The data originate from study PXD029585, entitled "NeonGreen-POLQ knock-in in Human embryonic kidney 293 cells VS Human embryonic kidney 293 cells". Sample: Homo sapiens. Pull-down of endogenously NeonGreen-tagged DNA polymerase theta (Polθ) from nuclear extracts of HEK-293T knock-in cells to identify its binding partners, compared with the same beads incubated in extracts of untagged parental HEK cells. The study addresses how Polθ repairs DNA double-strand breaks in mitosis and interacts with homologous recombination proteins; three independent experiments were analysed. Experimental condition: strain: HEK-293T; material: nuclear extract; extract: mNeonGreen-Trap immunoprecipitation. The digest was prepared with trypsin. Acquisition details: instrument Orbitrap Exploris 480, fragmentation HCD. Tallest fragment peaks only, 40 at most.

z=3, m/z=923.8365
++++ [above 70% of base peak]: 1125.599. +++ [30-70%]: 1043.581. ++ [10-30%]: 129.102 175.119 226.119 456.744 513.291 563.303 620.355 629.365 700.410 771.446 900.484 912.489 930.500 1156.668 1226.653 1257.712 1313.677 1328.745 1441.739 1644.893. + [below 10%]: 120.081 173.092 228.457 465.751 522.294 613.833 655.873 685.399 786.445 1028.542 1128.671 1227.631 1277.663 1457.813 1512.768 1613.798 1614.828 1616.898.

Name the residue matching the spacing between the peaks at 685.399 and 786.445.
Spacing 101.046 -> threonine (T), residue mass 101.048.

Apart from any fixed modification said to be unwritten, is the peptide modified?
No.

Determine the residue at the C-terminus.
R (arginine).

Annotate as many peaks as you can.
m/z 1125.60: y10
m/z 1043.58: b11
m/z 563.30: y10++
m/z 1156.67: b12
m/z 1313.68: y12
m/z 513.29: b11-H2O++
m/z 900.48: y8
m/z 1226.65: y11
m/z 629.37: y5
m/z 175.12: y1
m/z 1328.75: b14
m/z 930.50: b10
m/z 912.49: b10-H2O
m/z 771.45: y7
m/z 620.36: b13-H2O++
m/z 1441.74: y13
m/z 1644.89: b17
m/z 226.12: PQ internal
m/z 1257.71: b13
m/z 700.41: y6
m/z 456.74: b10-H2O++
m/z 685.40: b7
m/z 465.75: b10++
m/z 613.83: y11++
m/z 1028.54: y9
m/z 1512.77: y14
m/z 173.09: AT internal
m/z 1616.90: a17
m/z 1128.67: a12
m/z 655.87: b14-H2O++
m/z 522.29: b11++
m/z 786.45: b8

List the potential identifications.
RLSSLGATGSLITAQSTPQEAANQLVR 0.99

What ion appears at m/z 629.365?
It is y5 at m/z 629.365: the last 5 residues (NQLVR), charge 1+.

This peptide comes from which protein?
Protein NYNRIN (NYNRIN, Q9P2P1), residues 260 to 286.

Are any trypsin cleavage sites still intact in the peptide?
It contains 1, located after R1.